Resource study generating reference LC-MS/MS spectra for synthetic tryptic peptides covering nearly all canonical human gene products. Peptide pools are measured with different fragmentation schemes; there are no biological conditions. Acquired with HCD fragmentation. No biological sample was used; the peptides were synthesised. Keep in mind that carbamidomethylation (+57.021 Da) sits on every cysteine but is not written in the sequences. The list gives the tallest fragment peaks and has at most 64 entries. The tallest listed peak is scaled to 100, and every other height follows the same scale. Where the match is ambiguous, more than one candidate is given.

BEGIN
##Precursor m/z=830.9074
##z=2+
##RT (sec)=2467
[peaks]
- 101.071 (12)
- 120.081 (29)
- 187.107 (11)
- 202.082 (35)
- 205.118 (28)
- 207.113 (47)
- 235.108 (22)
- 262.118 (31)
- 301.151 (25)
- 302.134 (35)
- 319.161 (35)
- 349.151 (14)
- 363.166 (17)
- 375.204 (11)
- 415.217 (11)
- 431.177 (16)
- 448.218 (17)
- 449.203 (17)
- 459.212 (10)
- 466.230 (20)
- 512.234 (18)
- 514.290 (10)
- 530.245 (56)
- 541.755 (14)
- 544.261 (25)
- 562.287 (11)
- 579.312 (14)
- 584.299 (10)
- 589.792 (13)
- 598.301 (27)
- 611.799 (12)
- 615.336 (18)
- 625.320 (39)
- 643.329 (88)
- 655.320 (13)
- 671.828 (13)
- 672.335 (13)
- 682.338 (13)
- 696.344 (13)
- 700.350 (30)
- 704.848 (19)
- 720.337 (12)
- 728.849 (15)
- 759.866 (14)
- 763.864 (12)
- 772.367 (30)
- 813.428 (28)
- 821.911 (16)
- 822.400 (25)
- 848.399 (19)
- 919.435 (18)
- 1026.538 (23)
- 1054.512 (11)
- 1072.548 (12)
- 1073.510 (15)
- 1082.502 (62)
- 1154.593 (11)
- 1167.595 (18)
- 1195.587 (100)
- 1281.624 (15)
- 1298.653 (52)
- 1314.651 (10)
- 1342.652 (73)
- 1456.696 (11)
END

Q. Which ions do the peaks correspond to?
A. Imm-Q = 101.07; Imm-F = 120.08; y2-H2O = 187.11; int(NS) = 202.08; y2 = 205.12; a2 = 207.11; b2 = 235.11; int(FN) = 262.12; y3-H2O = 301.15; y3-NH3 = 302.13; y3 = 319.16; int(FNS) = 349.15; b3 = 363.17; int(LFN) = 375.20; y4-H2O = 448.22; y4-NH3 = 449.20; y4 = 466.23; b10++ = 541.76; y5-NH3 = 562.29; y5 = 579.31; b11++ = 598.30; b12++ = 671.83; b12++ M+1 = 672.34; y13-H2O++ = 704.85; b13-NH3++ = 720.34; b13++ = 728.85; b14-NH3++ = 763.86; b14++ = 772.37; prec-H2O++ = 821.91; prec-NH3++ = 822.40; b8 = 848.40; b9 = 919.44; y9 = 1026.54; a10 = 1054.51; b10 = 1082.50; y10 = 1154.59; a11 = 1167.60; b11 = 1195.59; y12-NH3 = 1281.62; y12 = 1298.65; a12 = 1314.65; b12 = 1342.65; b13 = 1456.70

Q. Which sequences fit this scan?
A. SFQGSQGRAYLFNSV
Est. probability: 0.99

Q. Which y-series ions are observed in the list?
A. y2, y3, y4, y5, y9, y10 and y12.